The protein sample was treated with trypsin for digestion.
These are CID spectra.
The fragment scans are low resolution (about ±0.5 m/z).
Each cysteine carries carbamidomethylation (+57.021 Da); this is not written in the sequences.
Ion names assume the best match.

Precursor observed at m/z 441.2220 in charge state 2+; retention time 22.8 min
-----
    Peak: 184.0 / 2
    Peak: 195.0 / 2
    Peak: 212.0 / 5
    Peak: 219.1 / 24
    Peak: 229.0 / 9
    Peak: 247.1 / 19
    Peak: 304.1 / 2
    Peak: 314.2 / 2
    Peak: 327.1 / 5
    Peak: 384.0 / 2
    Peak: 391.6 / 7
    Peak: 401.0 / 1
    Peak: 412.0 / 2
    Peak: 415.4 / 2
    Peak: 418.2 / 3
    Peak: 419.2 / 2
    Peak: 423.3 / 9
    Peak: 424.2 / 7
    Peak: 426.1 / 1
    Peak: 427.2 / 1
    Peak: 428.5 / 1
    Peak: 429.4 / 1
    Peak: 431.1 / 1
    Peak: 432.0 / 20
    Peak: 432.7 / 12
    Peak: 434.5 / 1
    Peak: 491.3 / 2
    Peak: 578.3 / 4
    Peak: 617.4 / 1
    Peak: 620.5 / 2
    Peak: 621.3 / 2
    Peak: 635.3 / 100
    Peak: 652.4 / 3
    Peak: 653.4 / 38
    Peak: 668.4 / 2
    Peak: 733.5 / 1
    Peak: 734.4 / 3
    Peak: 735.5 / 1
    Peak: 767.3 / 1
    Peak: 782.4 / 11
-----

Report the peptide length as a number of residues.
8 residues long.

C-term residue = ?
It is lysine (K).

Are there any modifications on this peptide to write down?
No, there is none to report.

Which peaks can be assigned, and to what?
y5 at 578.3 | y6 +G at 635.3 | y7 +F at 782.4 | b2 +VF at 247.1 | b2-18 at 229.0 | a2 at 219.1 | parent-18^2 at 432.0

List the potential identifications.
VFGSEQSK (almost certain, 99%)